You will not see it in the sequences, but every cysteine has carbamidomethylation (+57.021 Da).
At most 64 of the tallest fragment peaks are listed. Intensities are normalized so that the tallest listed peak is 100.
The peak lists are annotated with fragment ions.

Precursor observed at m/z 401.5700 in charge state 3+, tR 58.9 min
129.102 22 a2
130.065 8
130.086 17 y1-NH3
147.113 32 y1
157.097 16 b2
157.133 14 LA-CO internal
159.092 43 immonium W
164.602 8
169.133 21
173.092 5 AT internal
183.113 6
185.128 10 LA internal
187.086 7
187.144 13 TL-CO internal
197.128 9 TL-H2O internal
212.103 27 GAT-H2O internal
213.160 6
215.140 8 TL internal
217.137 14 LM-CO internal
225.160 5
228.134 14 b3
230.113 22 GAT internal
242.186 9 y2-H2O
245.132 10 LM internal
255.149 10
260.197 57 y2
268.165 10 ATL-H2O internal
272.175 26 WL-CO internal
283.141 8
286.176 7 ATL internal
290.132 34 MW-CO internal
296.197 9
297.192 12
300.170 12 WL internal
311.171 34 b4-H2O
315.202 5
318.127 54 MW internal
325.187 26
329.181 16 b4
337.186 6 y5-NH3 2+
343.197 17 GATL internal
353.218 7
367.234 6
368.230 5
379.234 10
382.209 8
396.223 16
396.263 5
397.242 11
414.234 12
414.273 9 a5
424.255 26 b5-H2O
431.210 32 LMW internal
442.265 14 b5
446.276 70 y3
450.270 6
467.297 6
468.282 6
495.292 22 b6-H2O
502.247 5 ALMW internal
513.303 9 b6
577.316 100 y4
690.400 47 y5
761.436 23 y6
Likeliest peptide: VGATLALMWLK
Conf.: almost certain, 99%
Also possible: n/a
Mods: none
Elemental formula: C57H95N13O13S
Calculated mass: 1201.6893 Da
Error: -0.9 ppm
Explained intensity: 80%
Bonds covered: 9 of 10
Protein: Glycolipid transfer protein (GLTP, Q9NZD2)
Residues: 88-98
Taxon: Homo sapiens
Precursor neutral mass: 1201.688 Da

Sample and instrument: The sample under study is from Homo sapiens. Digestion was done with trypsin. MS2 fragmentation method: HCD.